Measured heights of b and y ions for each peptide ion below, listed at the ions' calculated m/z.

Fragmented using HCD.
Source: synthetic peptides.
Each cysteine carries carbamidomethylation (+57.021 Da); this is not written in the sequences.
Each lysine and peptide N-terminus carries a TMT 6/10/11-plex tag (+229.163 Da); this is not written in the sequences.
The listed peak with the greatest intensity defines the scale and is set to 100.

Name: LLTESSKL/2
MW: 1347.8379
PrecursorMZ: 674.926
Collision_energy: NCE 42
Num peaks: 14
132.10 2 y1
343.25 100 b1
456.34 41 b2
489.36 18 y2
557.39 21 b3
576.39 18 y3
609.38 6 b7^2
663.42 26 y4
686.43 24 b4
773.46 16 b5
792.47 12 y5
860.49 7 b6
893.51 28 y6
1006.60 22 y7

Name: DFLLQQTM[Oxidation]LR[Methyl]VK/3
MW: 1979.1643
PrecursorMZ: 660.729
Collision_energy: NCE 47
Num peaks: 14
323.23 2 y3^2
345.20 100 b1
376.28 63 y1
379.78 9 y4^2
475.34 50 y2
492.27 82 b2
605.35 94 b3
718.43 45 b4
758.54 1 y4
818.49 6 y11^2
846.49 22 b5
974.55 4 b6
1075.60 2 b7
1604.90 3 b11

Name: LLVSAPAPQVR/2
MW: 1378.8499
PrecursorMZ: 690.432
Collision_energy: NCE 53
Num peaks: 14
175.12 43 y1
274.19 8 y2
343.25 100 b1
402.25 2 y3
456.34 60 b2
499.30 11 y4
555.41 28 b3
570.34 2 y5
642.44 29 b4
667.39 6 y6
713.48 11 b5
738.43 1 y7
825.46 3 y8
924.53 1 y9

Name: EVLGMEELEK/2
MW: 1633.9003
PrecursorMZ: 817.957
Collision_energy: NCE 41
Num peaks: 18
359.21 100 b1
376.28 35 y1
458.28 56 b2
505.32 17 y2
571.37 25 b3
618.40 14 y3
628.39 31 b4
747.45 8 y4
759.43 12 b5
876.49 5 y5
888.47 16 b6
1007.53 3 y6
1017.51 15 b7
1064.55 10 y7
1130.60 3 b8
1177.63 5 y8
1259.64 3 b9
1276.70 3 y9

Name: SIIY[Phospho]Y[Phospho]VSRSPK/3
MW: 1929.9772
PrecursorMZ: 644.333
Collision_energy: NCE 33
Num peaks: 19
280.68 3 y3^2
317.20 32 b1
358.73 24 y4^2
376.28 77 y1
402.25 83 y5^2
430.29 25 b2
451.78 5 y6^2
473.33 100 y2
543.37 16 b3
560.36 60 y3
686.32 43 b8^2
694.81 13 y8^2
729.84 31 b9^2
751.36 24 y9^2
778.36 6 b10^2
786.40 11 b4
807.90 21 y10^2
1029.43 14 b5
1128.50 16 b6

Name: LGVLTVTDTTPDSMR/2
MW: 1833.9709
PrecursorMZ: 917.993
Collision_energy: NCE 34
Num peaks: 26
175.12 25 y1
306.16 5 y2
343.25 45 b1
393.19 100 y3
400.28 37 b2
499.34 61 b3
508.22 1 y4
605.27 15 y5
612.43 39 b4
706.32 6 y6
713.48 26 b5
807.37 65 y7
812.54 19 b6
913.59 8 b7
922.39 7 y8
1023.44 16 y9
1028.62 35 b8
1122.51 10 y10
1129.67 6 b9
1223.56 20 y11
1230.71 9 b10
1336.64 19 y12
1435.71 4 y13
1442.79 11 b12
1492.73 16 y14
1660.87 1 b14

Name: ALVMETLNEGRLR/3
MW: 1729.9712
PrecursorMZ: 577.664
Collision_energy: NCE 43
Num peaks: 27
175.12 41 y1
251.17 23 y4^2
288.20 11 y2
301.21 34 b1
315.69 3 y5^2
372.71 6 y6^2
414.29 66 b2
429.25 6 y7^2
444.30 2 y3
479.78 17 y8^2
501.33 9 y4
513.36 100 b3
544.30 2 y9^2
609.82 6 y10^2
630.37 4 y5
644.40 43 b4
659.35 4 y11^2
715.89 5 y12^2
722.40 5 b11^2
744.41 8 y6
773.44 35 b5
778.94 2 b12^2
857.50 7 y7
874.49 10 b6
958.54 3 y8
1087.59 3 y9
1218.63 3 y10

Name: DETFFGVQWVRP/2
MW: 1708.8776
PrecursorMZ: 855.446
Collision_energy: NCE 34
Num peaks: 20
116.07 10 y1
272.17 25 y2
345.20 88 b1
371.24 9 y3
474.24 65 b2
557.32 16 y4
575.29 44 b3
685.38 16 y5
722.36 56 b4
797.91 100 b11^2
869.42 43 b5
926.45 77 b6
988.54 33 y8
1025.51 60 b7
1135.60 28 y9
1153.57 76 b8
1236.65 39 y10
1339.65 10 b9
1365.69 49 y11
1438.72 12 b10

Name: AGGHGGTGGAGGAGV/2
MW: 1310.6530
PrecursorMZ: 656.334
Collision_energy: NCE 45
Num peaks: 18
118.09 9 y1
175.11 23 y2
246.14 3 y3
301.21 11 b1
358.23 10 b2
384.20 23 b7^2
412.71 36 b8^2
415.25 49 b3
441.22 100 b9^2
476.74 30 b10^2
505.25 30 b11^2
533.77 16 b12^2
552.31 45 b4
609.33 23 b5
666.35 17 b6
767.40 4 b7
824.42 8 b8
881.44 8 b9